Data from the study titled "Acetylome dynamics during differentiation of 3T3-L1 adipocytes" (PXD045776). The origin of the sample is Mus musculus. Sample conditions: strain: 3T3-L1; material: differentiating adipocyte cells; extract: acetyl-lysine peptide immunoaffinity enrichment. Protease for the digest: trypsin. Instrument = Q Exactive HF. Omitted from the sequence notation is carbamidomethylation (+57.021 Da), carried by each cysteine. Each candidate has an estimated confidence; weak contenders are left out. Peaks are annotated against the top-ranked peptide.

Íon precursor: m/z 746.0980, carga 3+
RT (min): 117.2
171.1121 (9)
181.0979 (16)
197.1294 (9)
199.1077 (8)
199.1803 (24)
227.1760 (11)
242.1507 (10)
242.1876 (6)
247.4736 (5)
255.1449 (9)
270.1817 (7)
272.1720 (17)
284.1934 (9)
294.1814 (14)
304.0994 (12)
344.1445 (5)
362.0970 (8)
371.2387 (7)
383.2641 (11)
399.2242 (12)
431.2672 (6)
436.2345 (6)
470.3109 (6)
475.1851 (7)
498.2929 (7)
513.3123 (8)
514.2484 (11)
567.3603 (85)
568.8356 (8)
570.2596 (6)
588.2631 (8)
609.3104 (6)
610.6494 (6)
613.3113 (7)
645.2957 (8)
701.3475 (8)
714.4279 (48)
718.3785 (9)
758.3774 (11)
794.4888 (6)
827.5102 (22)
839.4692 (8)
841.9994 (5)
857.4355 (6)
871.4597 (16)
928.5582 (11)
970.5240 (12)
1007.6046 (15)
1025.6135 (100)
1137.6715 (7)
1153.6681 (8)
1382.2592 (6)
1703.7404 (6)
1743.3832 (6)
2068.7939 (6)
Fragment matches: 171.11 is internal PT-CO | 181.10 is internal PT-H2O | 197.13 is internal PV | 199.11 is internal PT | 199.18 is a2 | 227.18 is b2 | 242.15 is internal LQ | 242.19 is internal K[Acetyl]V-CO | 255.14 is y2-NH3 | 270.18 is internal K[Acetyl]V | 272.17 is y2 | 344.14 is internal DDL | 371.24 is y3 | 383.26 is internal LK[Acetyl]V | 399.22 is internal DLK[Acetyl] | 436.23 is b7²⁺ | 470.31 is y4 | 475.19 is internal LMDD | 498.29 is internal DLK[Acetyl]V | 513.31 is y9²⁺ | 514.25 is internal DDLK[Acetyl] | 567.36 is y5 | 570.26 is b5-H2O | 588.26 is b5 | 701.35 is b6 | 714.43 is y6 | 827.51 is y7 | 871.46 is b7 | 928.56 is y8 | 970.52 is b8 | 1007.60 is y9-H2O | 1025.61 is y9 | 1153.67 is y10
Assignment: LLMDDLK[Acetyl]VLQPTIFPVVPR [confident, 99%]
Error: +0.9 ppm; Matched intensity: 77%; Backbone bonds with an ion: 14 of 18; Measured neutral mass: 2235.272 Da